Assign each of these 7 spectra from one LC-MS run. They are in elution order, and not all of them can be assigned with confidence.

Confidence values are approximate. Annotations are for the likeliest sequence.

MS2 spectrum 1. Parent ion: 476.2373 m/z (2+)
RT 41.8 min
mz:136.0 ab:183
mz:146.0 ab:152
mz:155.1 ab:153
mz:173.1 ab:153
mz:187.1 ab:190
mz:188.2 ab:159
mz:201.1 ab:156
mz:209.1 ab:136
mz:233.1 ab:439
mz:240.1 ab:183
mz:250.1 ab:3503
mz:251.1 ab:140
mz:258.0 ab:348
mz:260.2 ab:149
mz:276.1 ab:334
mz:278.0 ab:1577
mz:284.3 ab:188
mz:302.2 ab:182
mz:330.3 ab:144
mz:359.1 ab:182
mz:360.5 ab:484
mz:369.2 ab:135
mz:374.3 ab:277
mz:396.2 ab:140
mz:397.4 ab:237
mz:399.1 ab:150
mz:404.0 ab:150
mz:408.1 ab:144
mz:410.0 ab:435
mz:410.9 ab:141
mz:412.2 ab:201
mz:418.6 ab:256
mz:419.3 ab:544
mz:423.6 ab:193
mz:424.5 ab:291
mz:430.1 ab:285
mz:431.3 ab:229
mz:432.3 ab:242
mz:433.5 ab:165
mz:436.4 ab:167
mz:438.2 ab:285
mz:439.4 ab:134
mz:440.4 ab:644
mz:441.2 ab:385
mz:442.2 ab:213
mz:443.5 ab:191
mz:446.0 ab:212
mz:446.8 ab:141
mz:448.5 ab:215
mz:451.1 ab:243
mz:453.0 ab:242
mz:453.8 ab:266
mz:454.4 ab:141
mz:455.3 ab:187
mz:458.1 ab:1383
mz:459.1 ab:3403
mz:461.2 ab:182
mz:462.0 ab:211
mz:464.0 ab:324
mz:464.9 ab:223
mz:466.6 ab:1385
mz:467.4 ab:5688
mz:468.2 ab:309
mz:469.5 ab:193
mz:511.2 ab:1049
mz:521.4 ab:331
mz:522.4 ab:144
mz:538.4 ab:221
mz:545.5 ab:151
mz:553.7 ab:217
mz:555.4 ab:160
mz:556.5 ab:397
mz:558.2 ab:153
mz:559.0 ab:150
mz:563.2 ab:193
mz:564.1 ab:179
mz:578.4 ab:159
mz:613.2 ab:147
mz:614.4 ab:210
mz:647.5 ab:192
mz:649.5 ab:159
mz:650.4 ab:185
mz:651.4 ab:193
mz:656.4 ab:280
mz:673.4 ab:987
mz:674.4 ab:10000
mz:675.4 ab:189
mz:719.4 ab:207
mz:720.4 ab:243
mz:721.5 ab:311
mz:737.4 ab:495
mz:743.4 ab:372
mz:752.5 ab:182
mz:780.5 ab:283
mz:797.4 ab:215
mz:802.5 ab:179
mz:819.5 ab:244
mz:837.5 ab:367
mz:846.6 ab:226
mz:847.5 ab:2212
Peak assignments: 250.1 a_2+; 278.0 b_2+; 397.4 y_3+; 419.3 y_6++; 441.2 b_3+; 467.4 precursor-H2O++; 511.2 y_4+; 656.4 y_5-H2O+; 674.4 y_5+; 675.4 y_5+ isotope; 797.4 b_6+; 819.5 y_6-H2O+; 837.5 y_6+
Proposed peptides:
#1 NYYNIEK[+8.0142] | 0.99
Chemical formula: C37[13C]6H62N8[15N]2O14; Precursor mass error: +1.2 ppm; Matched intensity: 47%; Bond coverage: 5 of 6; Species: Staphylococcus aureus

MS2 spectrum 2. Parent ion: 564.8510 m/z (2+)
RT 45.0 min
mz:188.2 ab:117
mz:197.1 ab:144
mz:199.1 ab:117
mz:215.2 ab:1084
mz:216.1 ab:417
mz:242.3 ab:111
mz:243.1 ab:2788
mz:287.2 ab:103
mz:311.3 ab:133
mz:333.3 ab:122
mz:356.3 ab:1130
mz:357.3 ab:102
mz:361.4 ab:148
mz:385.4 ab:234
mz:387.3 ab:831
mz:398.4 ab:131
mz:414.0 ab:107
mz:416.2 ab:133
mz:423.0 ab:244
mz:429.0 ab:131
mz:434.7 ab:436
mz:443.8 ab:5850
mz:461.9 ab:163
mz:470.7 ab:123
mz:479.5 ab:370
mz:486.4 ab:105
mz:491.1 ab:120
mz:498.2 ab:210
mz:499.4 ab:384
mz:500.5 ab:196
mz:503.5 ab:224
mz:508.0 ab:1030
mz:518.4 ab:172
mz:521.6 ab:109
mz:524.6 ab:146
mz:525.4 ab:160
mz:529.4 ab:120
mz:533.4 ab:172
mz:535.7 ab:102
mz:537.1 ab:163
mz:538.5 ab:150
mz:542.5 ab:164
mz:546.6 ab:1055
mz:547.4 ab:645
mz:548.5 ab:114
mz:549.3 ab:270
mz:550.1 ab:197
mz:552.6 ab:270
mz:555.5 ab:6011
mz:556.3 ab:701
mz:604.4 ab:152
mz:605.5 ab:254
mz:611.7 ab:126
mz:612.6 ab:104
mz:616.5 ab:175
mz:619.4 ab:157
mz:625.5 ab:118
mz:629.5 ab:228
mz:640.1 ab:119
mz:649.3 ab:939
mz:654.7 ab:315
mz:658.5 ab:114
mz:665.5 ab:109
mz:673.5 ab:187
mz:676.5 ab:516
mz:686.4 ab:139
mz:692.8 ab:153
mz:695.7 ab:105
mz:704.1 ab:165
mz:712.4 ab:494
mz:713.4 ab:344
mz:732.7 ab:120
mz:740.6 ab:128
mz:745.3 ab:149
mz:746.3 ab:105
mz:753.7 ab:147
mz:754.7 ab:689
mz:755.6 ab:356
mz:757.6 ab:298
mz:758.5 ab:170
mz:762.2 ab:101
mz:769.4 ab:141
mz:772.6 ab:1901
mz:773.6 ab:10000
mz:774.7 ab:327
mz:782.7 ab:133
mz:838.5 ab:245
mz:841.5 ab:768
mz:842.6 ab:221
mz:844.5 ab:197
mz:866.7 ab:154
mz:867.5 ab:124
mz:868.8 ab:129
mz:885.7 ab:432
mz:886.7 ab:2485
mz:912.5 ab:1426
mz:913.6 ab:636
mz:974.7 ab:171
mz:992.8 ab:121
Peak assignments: 215.2 a_2+; 243.1 b_2+; 356.3 b_3+; 357.3 b_3+ isotope; 387.3 y_7++ or y_3-NH3+; 443.8 y_8++; 555.5 precursor-H2O++; 605.5 y_5+; 676.5 y_6+; 773.6 y_7+; 774.7 y_7+ isotope; 838.5 b_8+; 886.7 y_8+
Proposed peptides:
#1 LELPASNIK[+8.0142]K[+8.0142] | 0.99
Chemical formula: C38[13C]12H89N9[15N]4O15; Precursor mass error: -0.9 ppm; Matched intensity: 57%; Bond coverage: 5 of 9; Species: Staphylococcus aureus

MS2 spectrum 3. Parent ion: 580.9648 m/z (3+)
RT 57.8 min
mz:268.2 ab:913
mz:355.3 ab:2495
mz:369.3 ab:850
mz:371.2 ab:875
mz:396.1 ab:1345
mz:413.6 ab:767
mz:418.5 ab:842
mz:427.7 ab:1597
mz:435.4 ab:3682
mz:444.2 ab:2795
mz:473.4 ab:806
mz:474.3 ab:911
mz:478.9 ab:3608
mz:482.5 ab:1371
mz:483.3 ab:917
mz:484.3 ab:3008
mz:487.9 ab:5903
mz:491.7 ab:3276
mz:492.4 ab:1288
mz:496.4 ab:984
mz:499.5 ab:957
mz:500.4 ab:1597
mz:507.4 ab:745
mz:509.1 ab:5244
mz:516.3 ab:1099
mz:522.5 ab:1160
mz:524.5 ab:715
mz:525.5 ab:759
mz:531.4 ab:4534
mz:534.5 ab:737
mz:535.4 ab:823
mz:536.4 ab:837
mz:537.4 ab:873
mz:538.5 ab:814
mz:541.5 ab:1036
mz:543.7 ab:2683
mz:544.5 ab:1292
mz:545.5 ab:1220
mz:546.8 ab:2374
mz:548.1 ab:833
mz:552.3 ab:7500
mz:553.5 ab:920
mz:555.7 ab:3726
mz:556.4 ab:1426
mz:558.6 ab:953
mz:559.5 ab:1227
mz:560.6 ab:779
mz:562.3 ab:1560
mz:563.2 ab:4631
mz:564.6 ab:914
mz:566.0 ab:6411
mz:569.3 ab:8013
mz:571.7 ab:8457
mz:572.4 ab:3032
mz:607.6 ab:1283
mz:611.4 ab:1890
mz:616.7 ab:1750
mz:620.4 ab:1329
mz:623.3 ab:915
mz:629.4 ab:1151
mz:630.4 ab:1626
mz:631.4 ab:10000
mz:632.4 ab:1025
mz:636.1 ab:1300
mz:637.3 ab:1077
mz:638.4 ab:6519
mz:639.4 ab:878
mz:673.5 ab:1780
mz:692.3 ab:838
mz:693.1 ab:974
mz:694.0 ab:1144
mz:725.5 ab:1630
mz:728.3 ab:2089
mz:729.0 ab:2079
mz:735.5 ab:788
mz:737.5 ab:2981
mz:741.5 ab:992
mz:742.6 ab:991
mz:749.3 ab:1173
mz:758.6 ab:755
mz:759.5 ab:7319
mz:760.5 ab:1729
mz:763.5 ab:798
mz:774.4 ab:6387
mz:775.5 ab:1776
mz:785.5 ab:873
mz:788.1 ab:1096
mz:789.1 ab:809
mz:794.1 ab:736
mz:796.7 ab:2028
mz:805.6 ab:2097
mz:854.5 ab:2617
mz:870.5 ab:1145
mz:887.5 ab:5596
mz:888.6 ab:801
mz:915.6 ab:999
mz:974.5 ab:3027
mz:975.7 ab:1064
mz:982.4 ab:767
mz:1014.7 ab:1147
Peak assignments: 268.2 b_2+ or y_2+; 355.3 y_3+; 427.7 b_7++; 484.3 y_4+; 491.7 b_8++; 509.1 y_8++; 552.3 y_9++; 555.7 b_9++; 629.4 b_10++; 631.4 y_5+; 632.4 y_5+ isotope; 638.4 b_5+; 639.4 b_5+ isotope; 673.5 y_11++; 694.0 b_11++; 737.5 y_12++ or b_12++; 741.5 y_6-H2O+; 759.5 y_6+; 760.5 y_6+ isotope; 794.1 b_13++; 805.6 y_13++; 854.5 b_7+; 887.5 y_7+; 888.6 y_7+ isotope; 982.4 b_8+
Proposed peptides:
#1 MK[+8.0142]QLESEQQFESLK[+8.0142] | 0.99
Chemical formula: C62[13C]12H121N15[15N]4O26S; Precursor mass error: -0.5 ppm; Matched intensity: 36%; Bond coverage: 10 of 13; Species: Staphylococcus aureus

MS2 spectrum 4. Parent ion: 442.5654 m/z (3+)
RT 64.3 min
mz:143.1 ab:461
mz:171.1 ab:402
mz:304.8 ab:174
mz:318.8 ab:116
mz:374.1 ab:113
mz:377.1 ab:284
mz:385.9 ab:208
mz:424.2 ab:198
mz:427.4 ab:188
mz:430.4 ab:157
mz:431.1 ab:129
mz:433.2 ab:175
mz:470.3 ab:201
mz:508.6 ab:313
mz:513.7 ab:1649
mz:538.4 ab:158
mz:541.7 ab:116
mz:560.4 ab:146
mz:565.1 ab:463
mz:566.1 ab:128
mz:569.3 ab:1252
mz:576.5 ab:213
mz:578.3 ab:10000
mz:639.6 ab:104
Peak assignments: 143.1 a_2+; 171.1 b_2+; 470.3 y_7++; 513.7 y_8++; 569.3 y_9-H2O++; 578.3 y_9++
Proposed peptides:
#1 GIESNFEDLK[+8.0142]R[+10.0083] | 0.75

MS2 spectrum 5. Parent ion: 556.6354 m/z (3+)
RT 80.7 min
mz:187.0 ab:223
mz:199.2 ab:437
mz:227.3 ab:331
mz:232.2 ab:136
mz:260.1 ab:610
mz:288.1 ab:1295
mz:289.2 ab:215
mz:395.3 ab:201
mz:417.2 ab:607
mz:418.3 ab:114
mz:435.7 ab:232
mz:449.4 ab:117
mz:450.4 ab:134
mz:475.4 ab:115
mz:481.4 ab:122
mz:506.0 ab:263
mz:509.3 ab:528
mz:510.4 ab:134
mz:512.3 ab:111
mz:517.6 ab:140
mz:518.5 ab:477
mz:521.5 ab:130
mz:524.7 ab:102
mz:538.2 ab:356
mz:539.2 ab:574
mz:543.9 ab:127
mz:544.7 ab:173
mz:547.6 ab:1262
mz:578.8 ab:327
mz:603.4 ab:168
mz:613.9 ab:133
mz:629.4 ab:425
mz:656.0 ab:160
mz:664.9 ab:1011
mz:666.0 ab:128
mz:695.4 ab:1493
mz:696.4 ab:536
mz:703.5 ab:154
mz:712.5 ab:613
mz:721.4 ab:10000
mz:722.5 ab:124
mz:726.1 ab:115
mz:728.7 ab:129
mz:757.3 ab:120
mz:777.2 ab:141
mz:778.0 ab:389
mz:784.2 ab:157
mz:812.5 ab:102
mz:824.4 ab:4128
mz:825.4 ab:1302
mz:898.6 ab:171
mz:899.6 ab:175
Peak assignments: 506.0 y_10++; 539.2 y_5+; 721.4 b_15++
Proposed peptides:
#1 TAATPSEIGSTLIEAAK[+8.0142] | 0.45

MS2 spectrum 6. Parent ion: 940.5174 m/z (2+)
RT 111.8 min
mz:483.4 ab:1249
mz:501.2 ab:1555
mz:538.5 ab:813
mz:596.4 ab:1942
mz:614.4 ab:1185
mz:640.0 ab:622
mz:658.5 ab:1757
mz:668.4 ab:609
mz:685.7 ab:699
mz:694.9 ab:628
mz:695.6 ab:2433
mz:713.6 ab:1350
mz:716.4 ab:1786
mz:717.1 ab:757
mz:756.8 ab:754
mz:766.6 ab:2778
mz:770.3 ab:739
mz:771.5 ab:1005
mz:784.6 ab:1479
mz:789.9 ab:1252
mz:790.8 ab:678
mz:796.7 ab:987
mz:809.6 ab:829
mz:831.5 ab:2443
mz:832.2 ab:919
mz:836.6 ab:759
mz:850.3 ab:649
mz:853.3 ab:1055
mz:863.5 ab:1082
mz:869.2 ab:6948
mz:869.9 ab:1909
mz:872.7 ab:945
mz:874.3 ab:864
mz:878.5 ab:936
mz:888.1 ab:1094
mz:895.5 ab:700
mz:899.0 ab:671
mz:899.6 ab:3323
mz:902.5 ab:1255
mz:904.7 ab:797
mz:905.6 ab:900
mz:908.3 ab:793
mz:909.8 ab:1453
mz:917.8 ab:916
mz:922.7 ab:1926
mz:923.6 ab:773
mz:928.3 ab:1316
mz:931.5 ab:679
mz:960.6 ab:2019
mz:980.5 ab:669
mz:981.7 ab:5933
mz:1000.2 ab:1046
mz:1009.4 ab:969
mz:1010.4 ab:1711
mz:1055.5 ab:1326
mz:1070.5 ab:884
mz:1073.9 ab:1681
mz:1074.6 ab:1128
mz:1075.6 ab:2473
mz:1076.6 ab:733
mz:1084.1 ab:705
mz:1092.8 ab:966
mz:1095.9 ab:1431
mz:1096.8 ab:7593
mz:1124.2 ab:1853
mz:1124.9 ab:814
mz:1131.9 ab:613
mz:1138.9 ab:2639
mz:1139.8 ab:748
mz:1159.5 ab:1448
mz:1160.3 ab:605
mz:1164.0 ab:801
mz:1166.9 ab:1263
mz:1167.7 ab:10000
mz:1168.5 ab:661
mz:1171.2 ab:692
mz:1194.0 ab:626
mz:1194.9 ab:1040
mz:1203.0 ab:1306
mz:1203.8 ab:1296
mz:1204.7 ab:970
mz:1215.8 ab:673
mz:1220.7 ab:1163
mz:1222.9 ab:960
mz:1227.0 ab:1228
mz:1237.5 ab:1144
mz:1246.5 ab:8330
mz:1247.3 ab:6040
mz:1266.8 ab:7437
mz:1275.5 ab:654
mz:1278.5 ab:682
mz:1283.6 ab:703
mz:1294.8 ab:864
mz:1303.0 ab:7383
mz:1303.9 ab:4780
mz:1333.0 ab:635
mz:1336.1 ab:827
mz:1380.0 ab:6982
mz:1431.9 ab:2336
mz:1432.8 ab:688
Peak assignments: 483.4 b_6-H2O+; 596.4 b_7-H2O+; 614.4 b_7+; 658.5 y_5+; 685.7 a_8+; 695.6 b_8-H2O+; 713.6 b_8+; 766.6 b_9-H2O+; 771.5 y_6+; 784.6 b_9+; 899.6 b_10+; 981.7 y_8+; 1096.8 y_9+; 1167.7 y_10+; 1222.9 b_13+; 1266.8 y_11+; 1380.0 y_12+
Proposed peptides:
#1 TGATGIIVADPLIIETC[+57.0215]K[+8.0142] | 0.90
Chemical formula: C76[13C]6H142N18[15N]2O27S; Precursor mass error: -0.7 ppm; Matched intensity: 33%; Bond coverage: 7 of 17; Species: Staphylococcus aureus

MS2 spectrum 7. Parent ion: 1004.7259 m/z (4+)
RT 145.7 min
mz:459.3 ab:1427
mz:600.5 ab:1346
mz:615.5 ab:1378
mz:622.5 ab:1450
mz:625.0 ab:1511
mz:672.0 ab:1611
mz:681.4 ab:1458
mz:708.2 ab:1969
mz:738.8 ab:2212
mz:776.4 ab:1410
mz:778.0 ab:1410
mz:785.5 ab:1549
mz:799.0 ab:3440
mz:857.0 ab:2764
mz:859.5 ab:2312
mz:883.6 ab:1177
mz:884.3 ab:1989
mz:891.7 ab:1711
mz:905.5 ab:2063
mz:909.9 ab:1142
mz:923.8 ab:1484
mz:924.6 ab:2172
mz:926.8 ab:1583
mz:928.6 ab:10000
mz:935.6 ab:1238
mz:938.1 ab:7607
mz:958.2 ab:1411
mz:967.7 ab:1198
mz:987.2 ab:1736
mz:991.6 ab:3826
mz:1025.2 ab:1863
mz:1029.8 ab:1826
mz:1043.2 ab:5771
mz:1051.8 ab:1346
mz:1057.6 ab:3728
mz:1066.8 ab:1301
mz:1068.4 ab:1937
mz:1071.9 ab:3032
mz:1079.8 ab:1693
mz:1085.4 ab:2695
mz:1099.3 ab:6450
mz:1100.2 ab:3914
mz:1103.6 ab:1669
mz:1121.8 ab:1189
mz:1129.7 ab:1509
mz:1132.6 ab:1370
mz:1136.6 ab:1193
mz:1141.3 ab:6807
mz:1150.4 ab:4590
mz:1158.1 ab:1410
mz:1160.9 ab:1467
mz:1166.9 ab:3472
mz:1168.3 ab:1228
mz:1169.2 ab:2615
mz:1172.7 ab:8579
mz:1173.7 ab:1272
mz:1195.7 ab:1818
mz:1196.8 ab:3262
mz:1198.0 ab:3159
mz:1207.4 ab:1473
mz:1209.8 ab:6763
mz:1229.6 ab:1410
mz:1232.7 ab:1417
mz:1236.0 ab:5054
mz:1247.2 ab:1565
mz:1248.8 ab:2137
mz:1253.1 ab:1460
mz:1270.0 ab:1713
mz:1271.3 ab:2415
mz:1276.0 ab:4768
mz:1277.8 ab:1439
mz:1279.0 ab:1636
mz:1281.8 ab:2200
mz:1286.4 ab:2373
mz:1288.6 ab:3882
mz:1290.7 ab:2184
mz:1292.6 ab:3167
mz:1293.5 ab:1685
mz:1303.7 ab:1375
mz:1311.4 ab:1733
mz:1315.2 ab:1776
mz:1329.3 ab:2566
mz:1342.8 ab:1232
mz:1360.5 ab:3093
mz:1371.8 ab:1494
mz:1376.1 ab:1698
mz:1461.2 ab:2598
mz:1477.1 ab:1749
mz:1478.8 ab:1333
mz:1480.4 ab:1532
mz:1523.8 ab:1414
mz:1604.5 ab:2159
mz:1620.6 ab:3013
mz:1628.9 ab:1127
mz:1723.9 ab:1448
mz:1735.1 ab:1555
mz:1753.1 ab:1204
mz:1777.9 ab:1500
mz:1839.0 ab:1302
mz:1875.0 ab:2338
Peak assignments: 600.5 b_6+; 859.5 y_14++; 923.8 y_23+++; 928.6 y_7+; 938.1 b_16++; 991.6 b_9+; 1043.2 b_18++; 1057.6 y_8+; 1071.9 y_18++; 1103.6 b_10-NH3+; 1141.3 b_20-H2O++; 1150.4 b_20++; 1172.7 y_9+; 1173.7 y_9+ isotope; 1248.8 b_11+; 1271.3 b_22++; 1279.0 y_21++; 1303.7 y_10+; 1360.5 y_11+; 1480.4 b_26++; 1604.5 y_13+; 1875.0 b_16+
Proposed peptides:
#1 TAAEQVDYLEQLVDK[+8.0142]YPIITIEDGMDENDWDGWK[+8.0142] | 0.90
Chemical formula: C166[13C]12H263N37[15N]4O62S; Precursor mass error: +1.3 ppm; Matched intensity: 33%; Bond coverage: 14 of 33; Species: Staphylococcus aureus

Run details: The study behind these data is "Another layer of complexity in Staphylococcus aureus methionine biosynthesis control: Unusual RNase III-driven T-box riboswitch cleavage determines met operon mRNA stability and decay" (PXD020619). Sample species: Staphylococcus aureus subsp. aureus str. Newman. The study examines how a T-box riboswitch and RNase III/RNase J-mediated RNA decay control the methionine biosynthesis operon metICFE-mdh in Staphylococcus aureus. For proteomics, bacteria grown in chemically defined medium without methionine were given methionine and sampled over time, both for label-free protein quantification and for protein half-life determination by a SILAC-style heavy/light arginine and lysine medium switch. The enzyme used for digestion was trypsin. The data were collected using CID fragmentation. MS2 resolution: low (0.5 m/z tolerance).